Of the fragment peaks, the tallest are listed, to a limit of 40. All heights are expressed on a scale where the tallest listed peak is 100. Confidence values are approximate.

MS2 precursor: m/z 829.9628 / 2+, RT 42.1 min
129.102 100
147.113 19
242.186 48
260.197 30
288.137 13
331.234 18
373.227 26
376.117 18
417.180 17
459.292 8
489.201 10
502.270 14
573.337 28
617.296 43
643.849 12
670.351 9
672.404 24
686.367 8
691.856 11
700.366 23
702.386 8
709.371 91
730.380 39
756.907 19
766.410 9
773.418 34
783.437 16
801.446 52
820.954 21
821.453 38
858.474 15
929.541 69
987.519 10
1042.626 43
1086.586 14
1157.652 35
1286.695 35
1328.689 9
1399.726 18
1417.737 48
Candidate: LKMEDIKEVNQALK 99%
Molecular formula: C72H127N19O23S | Calculated monoisotopic mass: 1657.9073 Da | Mass error: +2.3 ppm | Bond coverage: 13 of 13 | Source protein: RUN and FYVE domain-containing protein 1 (RUFY1, Q96T51) | Protein's organism: Homo sapiens | Precursor neutral mass: 1657.911 Da
Assignments: 129.10 = y1-H2O | 147.11 = y1 | 242.19 = b2 | 260.20 = y2 | 331.23 = y3 | 373.23 = b3 | 376.12 = internal MED | 459.29 = y4 | 489.20 = internal MEDI | 502.27 = b4 | 573.34 = y5 | 617.30 = b5 | 643.85 = y11++ | 672.40 = y6 | 691.86 = b12-NH3++ | 700.37 = b12++ | 702.39 = a6 | 709.37 = y12++ | 730.38 = b6 | 756.91 = b13++ | 773.42 = y13++ | 783.44 = y7-H2O | 801.45 = y7 | 820.95 = precursor-H2O++ | 821.45 = precursor-NH3++ | 858.47 = b7 | 929.54 = y8 | 987.52 = b8 | 1042.63 = y9 | 1086.59 = b9 | 1157.65 = y10 | 1286.70 = y11 | 1328.69 = b11 | 1399.73 = b12 | 1417.74 = y12

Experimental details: Sample: Homo sapiens. Peptides were produced with trypsin as the protease. Precursors were fragmented using HCD.